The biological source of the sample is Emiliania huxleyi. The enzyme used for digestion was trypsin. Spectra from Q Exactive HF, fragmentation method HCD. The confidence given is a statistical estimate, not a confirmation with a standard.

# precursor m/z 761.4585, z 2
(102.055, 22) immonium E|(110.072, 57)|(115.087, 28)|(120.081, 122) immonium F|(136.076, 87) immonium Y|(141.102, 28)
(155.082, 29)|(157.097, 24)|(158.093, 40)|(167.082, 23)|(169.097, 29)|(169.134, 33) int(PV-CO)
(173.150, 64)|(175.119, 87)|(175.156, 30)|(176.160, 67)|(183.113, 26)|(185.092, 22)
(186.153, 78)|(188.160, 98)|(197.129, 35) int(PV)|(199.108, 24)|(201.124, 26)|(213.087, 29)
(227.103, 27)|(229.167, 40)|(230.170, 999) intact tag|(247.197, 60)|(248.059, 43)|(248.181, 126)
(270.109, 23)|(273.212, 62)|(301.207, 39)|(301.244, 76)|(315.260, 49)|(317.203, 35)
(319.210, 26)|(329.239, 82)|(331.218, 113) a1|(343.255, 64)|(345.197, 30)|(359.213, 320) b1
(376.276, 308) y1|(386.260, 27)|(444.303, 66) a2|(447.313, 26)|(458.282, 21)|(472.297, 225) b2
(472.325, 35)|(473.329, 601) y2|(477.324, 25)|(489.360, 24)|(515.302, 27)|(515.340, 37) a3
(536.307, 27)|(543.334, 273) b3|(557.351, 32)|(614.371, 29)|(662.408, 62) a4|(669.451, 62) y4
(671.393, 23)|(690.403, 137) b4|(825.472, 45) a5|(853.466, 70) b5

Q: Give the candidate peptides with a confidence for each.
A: (tmt)-ELAFYPVPK(tmt)
Conf.: 99%

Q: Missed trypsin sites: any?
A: No missed cleavages.

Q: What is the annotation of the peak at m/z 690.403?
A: m/z 690.403 = b4; the first 4 residues (ELAF), charge 1+.

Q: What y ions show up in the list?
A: y1, y2 and y4.

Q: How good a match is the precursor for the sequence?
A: The calculated m/z comes out at 761.4577, for an error of +1.1 ppm.